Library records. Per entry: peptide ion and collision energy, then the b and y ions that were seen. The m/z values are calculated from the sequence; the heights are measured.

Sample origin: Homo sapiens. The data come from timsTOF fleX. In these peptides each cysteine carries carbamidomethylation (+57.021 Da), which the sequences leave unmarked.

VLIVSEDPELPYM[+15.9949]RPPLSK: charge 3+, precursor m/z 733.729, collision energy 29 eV
{326.24, 35} [b3]
{425.31, 71} [b4]
{512.34, 69} [b5]
{541.33, 16} [y5]
{552.80, 39} [y9^2]
{641.39, 32} [b6]
{722.39, 44} [y12^2]
{756.41, 26} [b7]
{779.90, 32} [y13^2]
{844.42, 38} [y14^2]
{878.45, 7} [b15^2]
{887.94, 100} [y15^2]
{937.47, 56} [y16^2]
{982.51, 36} [b9]
{994.01, 69} [y17^2]
{1050.56, 36} [y18^2]
{1104.59, 46} [y9]

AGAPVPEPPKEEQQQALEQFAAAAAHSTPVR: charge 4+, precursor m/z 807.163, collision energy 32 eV
{396.22, 52} [b5]
{472.29, 88} [y4]
{493.28, 45} [b6]
{559.32, 75} [y5]
{622.32, 69} [b7]
{696.38, 29} [y6]
{728.37, 79} [y14^2]
{767.42, 13} [y7]
{793.89, 78} [b15^2]
{820.43, 62} [y16^2]
{829.41, 100} [b16^2]
{838.45, 71} [y8]
{909.49, 12} [y9]

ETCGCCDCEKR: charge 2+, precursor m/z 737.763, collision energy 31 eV
{592.29, 81} [y4]
{608.18, 47} [b5]
{707.31, 44} [y5]
{768.21, 100} [b6]
{867.34, 84} [y6]
{883.24, 79} [b7]
{1027.38, 56} [y7]
{1084.40, 90} [y8]
{1172.31, 69} [b9]
{1300.41, 46} [b10]

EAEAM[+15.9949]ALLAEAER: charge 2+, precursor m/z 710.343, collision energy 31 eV
{330.13, 74} [b3]
{375.20, 51} [y3]
{401.17, 65} [b4]
{504.24, 85} [y4]
{548.20, 95} [b5]
{575.28, 63} [y5]
{619.24, 54} [b6]
{688.36, 56} [y6]
{732.32, 51} [b7]
{801.45, 97} [y7]
{845.41, 59} [b8]
{872.48, 29} [y8]
{916.44, 41} [b9]
{1019.52, 23} [y9]
{1045.49, 76} [b10]
{1090.56, 47} [y10]
{1116.52, 10} [b11]
{1219.60, 100} [y11]

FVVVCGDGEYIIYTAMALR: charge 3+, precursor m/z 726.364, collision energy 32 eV
{359.24, 83} [y3]
{413.22, 76} [y7^2]
{445.28, 11} [b4]
{469.76, 75} [y8^2]
{490.28, 37} [y4]
{526.30, 100} [y9^2]
{561.32, 61} [y5]
{605.31, 68} [b5]
{662.33, 71} [b6]
{662.37, 54} [y6]
{825.43, 47} [y7]
{834.38, 21} [b8]
{866.91, 60} [y15^2]
{916.44, 18} [y16^2]
{938.51, 22} [y8]
{963.42, 31} [b9]
{1051.60, 47} [y9]
{1126.49, 50} [b10]
{1239.57, 8} [b11]

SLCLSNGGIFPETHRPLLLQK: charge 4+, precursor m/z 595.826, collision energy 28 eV
{361.15, 11} [b3]
{501.34, 7} [y4]
{561.27, 8} [b5]
{617.87, 19} [y10^2]
{666.39, 100} [y11^2]
{711.48, 14} [y6]
{732.33, 17} [b7]
{739.93, 37} [y12^2]
{789.36, 5} [b8]
{824.98, 21} [y14^2]
{853.49, 21} [y15^2]
{902.44, 2} [b9]
{954.03, 17} [y17^2]
{1010.57, 9} [y18^2]
{1049.51, 11} [b10]
{1331.78, 12} [y11]

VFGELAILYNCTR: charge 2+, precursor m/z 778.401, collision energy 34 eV
{433.21, 45} [b4]
{436.20, 42} [y3]
{546.29, 44} [b5]
{550.24, 100} [y4]
{617.33, 95} [b6]
{713.30, 49} [y5]
{730.41, 16} [b7]
{826.39, 45} [y6]
{843.50, 34} [b8]
{939.47, 47} [y7]
{1006.56, 52} [b9]
{1010.51, 71} [y8]
{1123.59, 42} [y9]

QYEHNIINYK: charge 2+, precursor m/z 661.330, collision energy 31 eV
{292.13, 32} [b2]
{424.22, 72} [y3]
{537.30, 58} [y4]
{558.23, 33} [b4]
{650.39, 37} [y5]
{672.27, 88} [b5]
{764.43, 31} [y6]
{785.36, 24} [b6]
{898.44, 100} [b7]
{901.49, 71} [y7]
{1012.48, 63} [b8]
{1030.53, 28} [y8]

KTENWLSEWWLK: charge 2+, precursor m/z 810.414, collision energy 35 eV
{260.20, 100} [y2]
{446.28, 69} [y3]
{473.24, 76} [b4]
{632.36, 64} [y4]
{659.31, 67} [b5]
{761.40, 55} [y5]
{772.40, 38} [b6]
{848.43, 69} [y6]
{859.43, 46} [b7]
{961.51, 13} [y7]
{988.47, 50} [b8]
{1147.59, 53} [y8]
{1174.55, 13} [b9]
{1261.64, 56} [y9]
{1360.63, 68} [b10]

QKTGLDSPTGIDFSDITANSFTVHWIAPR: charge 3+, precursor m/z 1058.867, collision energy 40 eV
{343.21, 100} [y3]
{528.31, 67} [b5]
{642.37, 73} [y5]
{643.34, 33} [b6]
{699.87, 83} [y12^2]
{779.43, 32} [y6]
{827.43, 68} [b8]
{928.47, 54} [b9]
{979.55, 81} [y8]
{1126.62, 52} [y9]
{1198.58, 78} [b23^2]
{1266.63, 16} [y23^2]
{1267.11, 35} [b24^2]
{1327.69, 48} [y11]
{1459.72, 75} [y27^2]

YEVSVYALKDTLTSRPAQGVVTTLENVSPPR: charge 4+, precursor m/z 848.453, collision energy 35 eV
{369.22, 34} [y3]
{456.25, 31} [y8^2]
{456.26, 67} [y4]
{555.32, 31} [y5]
{557.30, 17} [y10^2]
{669.37, 28} [y6]
{798.41, 100} [y7]
{911.49, 31} [y8]
{948.00, 56} [b17^2]
{954.52, 32} [y18^2]
{1005.04, 48} [y19^2]
{1012.54, 38} [y9]
{1040.54, 33} [b19^2]
{1053.56, 14} [b9]
{1090.07, 35} [b20^2]
{1113.59, 48} [y10]
{1139.61, 76} [b21^2]
{1212.66, 8} [y11]
{1297.20, 24} [b24^2]
{1361.72, 50} [b25^2]

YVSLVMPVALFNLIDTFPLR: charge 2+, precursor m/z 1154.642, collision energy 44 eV
{385.26, 31} [y3]
{463.26, 58} [b4]
{532.32, 70} [y4]
{562.32, 100} [b5]
{633.37, 31} [y5]
{693.36, 76} [b6]
{748.40, 48} [y6]
{790.42, 37} [b7]
{861.48, 50} [y7]
{889.49, 21} [b8]
{960.52, 10} [b9]
{974.57, 45} [y8]
{1073.61, 21} [b10]
{1088.61, 43} [y9]
{1235.68, 23} [y10]
{1334.72, 10} [b12]
{1348.76, 35} [y11]

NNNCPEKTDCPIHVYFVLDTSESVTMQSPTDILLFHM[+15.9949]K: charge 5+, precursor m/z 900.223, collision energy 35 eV
{788.90, 33} [y13^2]
{839.42, 100} [y14^2]
{888.95, 87} [y15^2]
{932.47, 27} [y16^2]
{995.43, 39} [b16^2]
{996.99, 71} [y17^2]
{1044.97, 66} [b17^2]
{1073.43, 94} [b9]
{1205.09, 50} [y21^2]